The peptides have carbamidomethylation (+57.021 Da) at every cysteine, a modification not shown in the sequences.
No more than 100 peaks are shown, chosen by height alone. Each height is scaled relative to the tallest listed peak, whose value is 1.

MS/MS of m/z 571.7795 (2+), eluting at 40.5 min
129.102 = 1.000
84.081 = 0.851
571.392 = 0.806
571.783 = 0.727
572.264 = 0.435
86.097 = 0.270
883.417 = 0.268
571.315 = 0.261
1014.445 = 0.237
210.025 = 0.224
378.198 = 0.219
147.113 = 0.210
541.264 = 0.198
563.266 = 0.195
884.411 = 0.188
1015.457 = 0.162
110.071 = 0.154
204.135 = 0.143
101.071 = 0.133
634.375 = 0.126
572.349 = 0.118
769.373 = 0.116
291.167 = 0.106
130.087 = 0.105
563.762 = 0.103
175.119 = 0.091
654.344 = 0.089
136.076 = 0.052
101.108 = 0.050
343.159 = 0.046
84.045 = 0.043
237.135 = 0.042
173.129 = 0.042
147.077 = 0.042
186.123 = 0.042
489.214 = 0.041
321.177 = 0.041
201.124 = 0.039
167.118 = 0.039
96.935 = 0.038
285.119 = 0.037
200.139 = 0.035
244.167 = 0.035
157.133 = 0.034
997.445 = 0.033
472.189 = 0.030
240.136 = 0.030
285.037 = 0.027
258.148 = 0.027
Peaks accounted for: 129.102: y1-H2O; 84.081: Imm-K-NH3; 571.783: parent++; 86.097: Imm-L/I; 883.417: y8; 378.198: y4; 147.113: y1; 541.264: y5; 563.266: parent-NH3++; 204.135: y2; 769.373: y7; 291.167: y3; 130.087: y1-NH3; 654.344: y6; 136.076: Imm-Y; 101.108: a1; 343.159: int NDI; 186.123: y2-H2O; 489.214: b4; 472.189: b4-NH3
Match: KMNDIYSSGK
Match probability: 99%
Theoretical neutral mass: 1141.5438 Da; Observed mass: 1141.544 Da; Residues whose order the peaks leave open: K1-M2

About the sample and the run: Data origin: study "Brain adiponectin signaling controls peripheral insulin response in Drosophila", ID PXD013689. The sample material stems from Drosophila melanogaster. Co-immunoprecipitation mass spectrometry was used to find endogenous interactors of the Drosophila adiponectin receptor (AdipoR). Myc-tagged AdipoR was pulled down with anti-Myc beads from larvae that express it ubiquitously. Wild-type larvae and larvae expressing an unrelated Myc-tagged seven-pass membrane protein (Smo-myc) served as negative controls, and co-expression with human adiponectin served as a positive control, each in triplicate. Proteolysis was carried out with trypsin. Acquired on Q Exactive.